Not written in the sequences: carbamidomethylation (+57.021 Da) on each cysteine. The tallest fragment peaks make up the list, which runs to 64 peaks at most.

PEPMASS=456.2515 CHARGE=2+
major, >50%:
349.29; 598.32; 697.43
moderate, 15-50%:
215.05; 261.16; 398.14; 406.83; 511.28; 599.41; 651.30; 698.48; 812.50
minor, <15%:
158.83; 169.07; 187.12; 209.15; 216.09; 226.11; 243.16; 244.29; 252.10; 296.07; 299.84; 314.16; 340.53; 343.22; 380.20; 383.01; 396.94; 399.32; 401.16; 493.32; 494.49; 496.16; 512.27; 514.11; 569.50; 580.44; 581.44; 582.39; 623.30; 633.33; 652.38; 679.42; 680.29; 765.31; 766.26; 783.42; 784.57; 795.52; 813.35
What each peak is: y5 at 598.32; y6^2 at 349.29; y6 at 697.43; y7^2 at 406.83; y3 at 398.14; y4 at 511.28; y5 13C at 599.41; y2 at 261.16; b2 at 215.05; y7 at 812.50; b6 at 651.30; y6 13C at 698.48; a2 at 187.12; y4 13C at 512.27; y6-17 at 680.29; b7 at 765.31; y3-18 at 380.20; y3 13C at 399.32; y7 13C at 813.35; b6-18 at 633.33; b6 13C at 652.38; y6-18 at 679.42; y5^2 at 299.84; b3 at 314.16; a6 at 623.30; b4 at 401.16; y2-18 at 243.16; b3-18 at 296.07; b7 13C at 766.26
Matches:
1. VDVSIHNK: 99%
Modified residues: none
Chemical formula: C39H66N12O13
Calculated mass: 910.4872 Da
Mass error: +1.3 ppm
Protein's organism: Bacillus subtilis

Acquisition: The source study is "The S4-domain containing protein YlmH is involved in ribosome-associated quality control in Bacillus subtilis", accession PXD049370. Taxonomy: Bacillus subtilis subsp. subtilis str. 168. Sample details: strain: 168; material: cells; medium: LB; extract: anti-FLAG affinity pull-down, in-gel tryptic digest. Digestion enzyme: trypsin. MS/MS acquired on Q Exactive Plus. Fragment tolerance: 0.5 m/z.